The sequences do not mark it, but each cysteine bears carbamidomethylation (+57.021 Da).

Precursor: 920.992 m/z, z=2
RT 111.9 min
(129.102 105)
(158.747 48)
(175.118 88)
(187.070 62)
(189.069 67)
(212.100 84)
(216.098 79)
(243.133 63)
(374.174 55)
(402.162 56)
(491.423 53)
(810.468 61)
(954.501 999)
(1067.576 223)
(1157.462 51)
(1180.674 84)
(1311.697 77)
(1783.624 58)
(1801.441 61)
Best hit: MGVLEMLLPGQPETVAR
Conf.: very likely, 90%
PTMs: none; Share of listed intensity explained: 70%; Backbone bonds with an ion: 6 of 16; Measured neutral mass: 1839.969 Da; Stretches of unproven order: M1-G2, V3-E5, P9-A16
Assignments: 175.118 is y1+ +R, 954.501 is y9+, 1067.576 is y10+ +L, 1180.674 is y11+ +L, 1311.697 is y12+ +M, 189.069 is b2+ +MG, 243.133 is internal LE, 374.174 is internal LEM

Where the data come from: Source species: Felis catus. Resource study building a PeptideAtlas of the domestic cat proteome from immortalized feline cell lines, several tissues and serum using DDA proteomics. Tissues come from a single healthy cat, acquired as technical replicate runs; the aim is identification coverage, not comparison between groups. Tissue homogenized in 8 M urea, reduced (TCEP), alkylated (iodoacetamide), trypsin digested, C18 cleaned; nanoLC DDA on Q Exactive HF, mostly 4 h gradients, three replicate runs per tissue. Sample details: material: brain tissue; health: healthy. The sample was digested using trypsin. Fragment spectra were generated by HCD and measured on Q Exactive HF.